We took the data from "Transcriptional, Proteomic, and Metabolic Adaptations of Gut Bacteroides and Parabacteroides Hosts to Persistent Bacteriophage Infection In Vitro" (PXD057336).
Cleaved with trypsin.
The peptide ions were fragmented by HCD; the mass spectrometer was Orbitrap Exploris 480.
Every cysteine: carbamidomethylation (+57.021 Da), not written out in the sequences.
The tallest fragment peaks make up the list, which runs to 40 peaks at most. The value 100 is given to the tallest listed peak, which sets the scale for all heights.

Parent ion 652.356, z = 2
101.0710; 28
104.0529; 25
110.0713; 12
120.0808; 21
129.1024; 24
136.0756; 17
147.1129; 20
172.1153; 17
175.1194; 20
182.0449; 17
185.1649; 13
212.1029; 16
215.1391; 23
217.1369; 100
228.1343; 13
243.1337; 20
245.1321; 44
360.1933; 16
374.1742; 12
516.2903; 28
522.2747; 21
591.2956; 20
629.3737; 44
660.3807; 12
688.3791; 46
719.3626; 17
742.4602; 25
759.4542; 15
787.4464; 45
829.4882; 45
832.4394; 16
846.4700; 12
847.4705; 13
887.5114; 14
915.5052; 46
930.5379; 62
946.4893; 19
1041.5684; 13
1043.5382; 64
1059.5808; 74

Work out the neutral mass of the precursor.
The expression (m/z − 1.00728) × 2 evaluates to 1302.697 Da.

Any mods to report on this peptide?
No, none to report.

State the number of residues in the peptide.
Peptide length = 11 residues.

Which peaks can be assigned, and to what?
101.0710  Q immonium
104.0529  M immonium
175.1194  y1
215.1391  int(LE-CO)
217.1369  a2
228.1343  int(LN)
243.1337  int(LE)
245.1321  b2
374.1742  b3
516.2903  y4
629.3737  y5
742.4602  y6
829.4882  y7
930.5379  y8
1041.5684  y9-H2O
1059.5808  y9

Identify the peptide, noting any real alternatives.
  MLETSILNQVR (99%)
Apparently also in the isolation window: IDRFGVVQPNIQSLEDK, 3+, precursor 653.35. Ions: y1 147.1129, y5 591.2956, b6 688.3791, y6 719.3626, b7 787.4464, y7 832.4394, b8 915.5052, y8 946.4893, y9 1043.5382